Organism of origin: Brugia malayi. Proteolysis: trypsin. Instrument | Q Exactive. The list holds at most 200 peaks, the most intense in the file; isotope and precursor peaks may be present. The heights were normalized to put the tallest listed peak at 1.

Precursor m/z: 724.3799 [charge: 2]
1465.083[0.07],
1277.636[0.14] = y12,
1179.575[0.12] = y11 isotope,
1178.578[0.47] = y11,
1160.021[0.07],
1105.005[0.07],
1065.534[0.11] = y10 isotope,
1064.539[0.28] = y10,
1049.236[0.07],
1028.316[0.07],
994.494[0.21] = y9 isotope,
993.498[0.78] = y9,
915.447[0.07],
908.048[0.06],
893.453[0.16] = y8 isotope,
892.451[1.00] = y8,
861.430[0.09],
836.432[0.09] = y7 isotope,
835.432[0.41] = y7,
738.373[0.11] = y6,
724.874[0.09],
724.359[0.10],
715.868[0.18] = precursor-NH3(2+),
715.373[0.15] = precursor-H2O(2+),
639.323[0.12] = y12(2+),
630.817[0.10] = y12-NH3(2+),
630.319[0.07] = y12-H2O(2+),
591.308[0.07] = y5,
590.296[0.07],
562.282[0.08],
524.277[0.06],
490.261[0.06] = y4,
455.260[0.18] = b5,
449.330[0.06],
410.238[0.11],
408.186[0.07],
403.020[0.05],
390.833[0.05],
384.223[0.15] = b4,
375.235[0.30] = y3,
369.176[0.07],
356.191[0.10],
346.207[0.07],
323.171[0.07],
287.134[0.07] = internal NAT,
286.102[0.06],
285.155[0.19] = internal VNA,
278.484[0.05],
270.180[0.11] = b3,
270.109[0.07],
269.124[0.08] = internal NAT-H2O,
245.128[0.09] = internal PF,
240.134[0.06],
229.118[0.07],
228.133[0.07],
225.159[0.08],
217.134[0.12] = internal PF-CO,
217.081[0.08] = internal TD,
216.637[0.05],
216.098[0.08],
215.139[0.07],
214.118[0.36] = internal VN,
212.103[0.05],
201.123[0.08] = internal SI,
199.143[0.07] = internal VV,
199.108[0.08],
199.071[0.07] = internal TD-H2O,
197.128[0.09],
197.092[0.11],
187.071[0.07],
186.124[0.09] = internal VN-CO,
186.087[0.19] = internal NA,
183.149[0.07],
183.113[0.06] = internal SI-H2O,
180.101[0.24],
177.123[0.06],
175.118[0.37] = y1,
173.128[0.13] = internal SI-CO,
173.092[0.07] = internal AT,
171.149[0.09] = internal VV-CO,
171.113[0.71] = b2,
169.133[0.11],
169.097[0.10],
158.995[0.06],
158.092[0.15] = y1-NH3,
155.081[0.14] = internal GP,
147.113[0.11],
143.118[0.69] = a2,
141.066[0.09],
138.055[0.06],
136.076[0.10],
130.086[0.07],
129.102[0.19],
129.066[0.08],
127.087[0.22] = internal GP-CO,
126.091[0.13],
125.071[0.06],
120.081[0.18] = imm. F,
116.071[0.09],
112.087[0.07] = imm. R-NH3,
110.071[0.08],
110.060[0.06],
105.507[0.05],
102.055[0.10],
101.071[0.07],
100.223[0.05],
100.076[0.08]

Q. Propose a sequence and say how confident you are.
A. AVVNATGPFTDSIR 99%

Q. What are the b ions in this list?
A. b2, b3, b4 and b5.